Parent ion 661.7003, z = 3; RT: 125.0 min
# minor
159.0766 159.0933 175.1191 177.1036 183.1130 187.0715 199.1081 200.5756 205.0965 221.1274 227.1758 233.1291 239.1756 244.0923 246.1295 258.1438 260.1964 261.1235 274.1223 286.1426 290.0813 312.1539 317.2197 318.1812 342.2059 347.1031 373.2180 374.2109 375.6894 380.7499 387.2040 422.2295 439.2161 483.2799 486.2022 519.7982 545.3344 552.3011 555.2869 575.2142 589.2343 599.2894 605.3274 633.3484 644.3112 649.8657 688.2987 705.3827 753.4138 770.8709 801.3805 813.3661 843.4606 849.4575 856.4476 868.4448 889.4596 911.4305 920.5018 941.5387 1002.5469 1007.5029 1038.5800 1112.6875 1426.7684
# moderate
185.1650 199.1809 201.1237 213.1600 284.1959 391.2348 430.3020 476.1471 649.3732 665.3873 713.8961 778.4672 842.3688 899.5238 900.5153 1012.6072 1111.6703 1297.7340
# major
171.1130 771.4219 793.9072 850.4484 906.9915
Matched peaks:
ion	m/z
y2	260.1964
y3	317.2197
y4	430.3020
y5	545.3344
y7	771.4219
y8	899.5238
y9	1012.6072
y10	1111.6703
y12	1297.7340
y12²⁺	649.3732
y13	1426.7684
y13²⁺	713.8961
y14²⁺	793.9072
y15²⁺	850.4484
y16²⁺	906.9915
b2	171.1130
b3	284.1959
y7-H2O	753.4138
y13-NH3²⁺	705.3827
internal EG-CO	159.0766
internal VI-CO	185.1650
internal EG	187.0715
internal IL-CO	199.1809
internal VI	213.1600
internal IL	227.1758
internal LC(cam)	274.1223
internal C(cam)E	290.0813
internal C(cam)EG	347.1031
internal ILC(cam)	387.2040
internal C(cam)EGE	476.1471
Candidates, best first:
1) AVILC(cam)EGEVIKPEDLGLK, near certain
Modified residues: carbamidomethylation on C5
Elemental formula: C88H151N21O28S
Monoisotopic mass: 1982.0758 Da
Precursor mass error: +1.6 ppm
Cleavages seen: 13 of 17
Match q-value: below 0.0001
Taxon: Aquifex aeolicus
Neutral mass: 1982.079 Da
Order taken from the database: A1-V2, G7-E8, P12-E13, L17-K18

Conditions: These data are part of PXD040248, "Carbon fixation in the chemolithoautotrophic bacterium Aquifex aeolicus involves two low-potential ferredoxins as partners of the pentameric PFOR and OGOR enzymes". Species of origin: Aquifex aeolicus. The sample: strain: VF5; material: cells; medium: SME mineral medium with H2/CO2 and thiosulfate; time: late exponential phase; extract: soluble fraction. Digestion was done with trypsin. Instrument: Q Exactive, HCD.